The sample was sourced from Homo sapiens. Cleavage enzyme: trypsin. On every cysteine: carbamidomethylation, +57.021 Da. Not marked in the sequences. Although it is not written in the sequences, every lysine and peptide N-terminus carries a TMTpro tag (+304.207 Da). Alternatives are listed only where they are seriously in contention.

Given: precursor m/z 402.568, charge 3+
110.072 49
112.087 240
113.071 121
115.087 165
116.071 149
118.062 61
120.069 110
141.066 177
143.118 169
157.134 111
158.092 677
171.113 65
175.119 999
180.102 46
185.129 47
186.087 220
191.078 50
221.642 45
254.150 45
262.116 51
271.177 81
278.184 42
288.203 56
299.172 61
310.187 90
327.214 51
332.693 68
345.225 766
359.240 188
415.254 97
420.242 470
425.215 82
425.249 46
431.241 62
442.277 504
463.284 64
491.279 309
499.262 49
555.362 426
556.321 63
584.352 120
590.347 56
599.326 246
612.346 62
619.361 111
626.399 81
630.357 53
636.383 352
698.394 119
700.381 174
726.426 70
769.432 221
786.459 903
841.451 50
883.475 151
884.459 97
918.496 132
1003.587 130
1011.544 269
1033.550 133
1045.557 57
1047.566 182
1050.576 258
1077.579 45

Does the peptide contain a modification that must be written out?
The answer is no.

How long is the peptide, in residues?
8 amino acid residues.

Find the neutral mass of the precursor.
The calculation (m/z − 1.00728) × 3 returns 1204.682 Da.

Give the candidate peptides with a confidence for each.
DAVRDGLR
Estimated confidence: almost certain

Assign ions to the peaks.
immonium R-17 112.087, int(AV-28) 143.118, y1-17 158.092, int(AV) 171.113, y1 175.119, y2-17 271.177, y2 288.203, y3-18 327.214, y3 345.225, b1 420.242, b5^2 431.241, a2 463.284, b2 491.279, b3 590.347, y5-17 599.326, y6-17 698.394, y7-17 769.432, y7 786.459, b6 918.496